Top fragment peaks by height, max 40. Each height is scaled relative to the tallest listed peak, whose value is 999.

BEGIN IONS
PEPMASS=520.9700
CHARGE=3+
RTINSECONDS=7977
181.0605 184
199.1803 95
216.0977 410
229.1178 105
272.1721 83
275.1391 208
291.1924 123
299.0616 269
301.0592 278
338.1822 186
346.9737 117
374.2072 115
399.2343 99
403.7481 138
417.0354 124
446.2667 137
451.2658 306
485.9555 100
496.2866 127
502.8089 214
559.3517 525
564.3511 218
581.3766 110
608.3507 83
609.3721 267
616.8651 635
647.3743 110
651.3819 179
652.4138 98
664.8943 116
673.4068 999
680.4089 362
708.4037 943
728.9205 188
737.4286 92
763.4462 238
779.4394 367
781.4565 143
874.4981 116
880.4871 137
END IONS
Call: SQLDLLNIVHRPR (0.99)
Calculated mass: 1559.8896 Da
Share of listed intensity explained: 41%
Cleavages seen: 7 of 12
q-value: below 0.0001
Organism: Chlorobaculum tepidum
Measured neutral mass: 1559.888 Da
Residues whose order the peaks leave open: N7-R11, P12-R13
Assignments:
216.0977: b2
229.1178: internal LD
272.1721: y2
446.2667: y7^2
502.8089: y8^2
559.3517: y9^2
608.3507: y10-NH3^2
616.8651: y10^2
647.3743: y5-NH3
664.8943: y11-NH3^2
673.4068: y11^2
728.9205: y12-NH3^2
737.4286: y12^2
874.4981: y7-NH3
Further peaks fit a co-eluting peptide: LREPLATAGSLLYR (3+), giving y2 338.1822, b3 399.2343, y3 451.2658, b4 496.2866, y4 564.3511, b5 609.3721, y5 651.3819, b6 680.4089, y6 708.4037, y7 779.4394, b7 781.4565, y8 880.4871

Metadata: organism=Chlorobaculum tepidum TLS. Conditions of this sample: material: whole cell lysate; time: 20 hours post incubation. Cleaved with trypsin. Fragmentation was carried out by HCD.